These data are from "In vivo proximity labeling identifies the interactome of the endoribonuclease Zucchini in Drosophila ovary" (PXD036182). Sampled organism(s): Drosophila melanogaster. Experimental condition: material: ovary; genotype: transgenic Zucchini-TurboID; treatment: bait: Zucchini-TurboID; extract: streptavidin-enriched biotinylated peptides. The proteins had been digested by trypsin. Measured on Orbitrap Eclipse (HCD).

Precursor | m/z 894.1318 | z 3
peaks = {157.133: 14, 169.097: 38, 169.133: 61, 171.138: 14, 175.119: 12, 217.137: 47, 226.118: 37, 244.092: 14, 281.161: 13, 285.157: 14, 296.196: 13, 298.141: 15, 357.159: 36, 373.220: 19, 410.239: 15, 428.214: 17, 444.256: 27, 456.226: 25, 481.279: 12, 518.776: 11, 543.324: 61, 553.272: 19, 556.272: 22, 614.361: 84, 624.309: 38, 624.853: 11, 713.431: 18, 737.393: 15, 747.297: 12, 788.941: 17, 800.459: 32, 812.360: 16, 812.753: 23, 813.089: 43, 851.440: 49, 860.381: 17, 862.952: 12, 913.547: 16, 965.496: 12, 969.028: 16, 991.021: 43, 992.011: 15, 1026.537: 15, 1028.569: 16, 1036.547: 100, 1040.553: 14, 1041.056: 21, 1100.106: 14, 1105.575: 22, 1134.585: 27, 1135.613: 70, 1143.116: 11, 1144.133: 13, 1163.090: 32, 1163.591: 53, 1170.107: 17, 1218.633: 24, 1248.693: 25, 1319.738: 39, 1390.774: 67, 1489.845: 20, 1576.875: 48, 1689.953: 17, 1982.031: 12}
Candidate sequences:
1) LMPAGMVC[+57.0215]MLSVAALVK[+57.0215]NLATYNR (very likely, 90%)
Modifications: carbamidomethylation on C8 and carbamidomethylation on K17 | Formula: C116H198N32O32S4 | Error: +0.1 ppm | Cleavages seen: 19 of 23 | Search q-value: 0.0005 | Source protein: Transmembrane protein 14 homolog (CG5532, Q9W1K0) | Position in protein: 79-102 | Measured neutral mass: 2679.374 Da | Stretches of unproven order: L1-M2, G5-M6, T21-N23
Peak labels: 169.10 = internal PA, 175.12 = y(1), 217.14 = a(2), 226.12 = internal PAG, 357.16 = internal MPAG, 456.23 = internal PAGMV, 518.78 = y(8)^2, 553.27 = y(4), 624.31 = y(5), 624.85 = y(10)^2, 737.39 = y(6), 788.94 = y(14)^2, 812.75 = y(22)^3, 813.09 = y(22)^3 M+1, 851.44 = y(7), 860.38 = b(8), 991.02 = y(17)^2, 1036.55 = y(8), 1040.55 = y(18)^2, 1041.06 = y(18)^2 M+1, 1134.59 = y(20)^2, 1135.61 = y(9), 1170.11 = y(21)^2, 1218.63 = y(22)^2, 1248.69 = y(10), 1319.74 = y(11), 1390.77 = y(12), 1489.85 = y(13), 1576.88 = y(14), 1689.95 = y(15)